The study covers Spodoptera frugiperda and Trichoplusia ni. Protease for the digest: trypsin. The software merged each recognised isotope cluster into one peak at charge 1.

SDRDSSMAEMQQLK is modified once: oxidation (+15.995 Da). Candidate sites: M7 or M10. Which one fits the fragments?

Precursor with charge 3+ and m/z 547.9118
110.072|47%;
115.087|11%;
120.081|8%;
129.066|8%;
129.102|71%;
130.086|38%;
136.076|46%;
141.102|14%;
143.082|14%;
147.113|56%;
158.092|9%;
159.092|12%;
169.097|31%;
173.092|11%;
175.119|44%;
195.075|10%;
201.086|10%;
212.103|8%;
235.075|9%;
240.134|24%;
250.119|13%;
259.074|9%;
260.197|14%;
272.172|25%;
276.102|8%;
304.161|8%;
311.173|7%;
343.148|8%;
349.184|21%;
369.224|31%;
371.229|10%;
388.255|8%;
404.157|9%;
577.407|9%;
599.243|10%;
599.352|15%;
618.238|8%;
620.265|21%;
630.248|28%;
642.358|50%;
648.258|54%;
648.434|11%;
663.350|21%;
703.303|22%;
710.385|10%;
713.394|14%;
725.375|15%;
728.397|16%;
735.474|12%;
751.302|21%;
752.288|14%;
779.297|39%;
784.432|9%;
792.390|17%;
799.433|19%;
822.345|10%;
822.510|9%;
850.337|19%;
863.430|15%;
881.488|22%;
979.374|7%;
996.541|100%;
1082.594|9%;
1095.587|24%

site: M10 | peptide: SDRDSSMAEM(ox)QQLK. Fits M10, not M7: y5 at 663.350, b7 at 779.297 and b8 at 850.337.

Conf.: confident
Fragment assignments:
* 147.113 = y1 +K
* 260.197 = y2 +L
* 388.255 = y3 +Q
* 663.350 = y5 +M(ox)Q
* 792.390 = y6 +E
* 863.430 = y7 +A
* 648.258 = b6
* 779.297 = b7 +M
* 850.337 = b8 +A
* 979.374 = b9 +E
* 129.102 = y1-H2O
* 130.086 = y1-NH3
* 371.229 = y3-NH3
* 599.352 = y5-CH4SO
* 728.397 = y6-CH4SO
* 799.433 = y7-CH4SO
* 630.248 = b6-H2O
* 620.265 = a6
* 751.302 = a7
* 822.345 = a8
* 404.157 = internal M(ox)QQ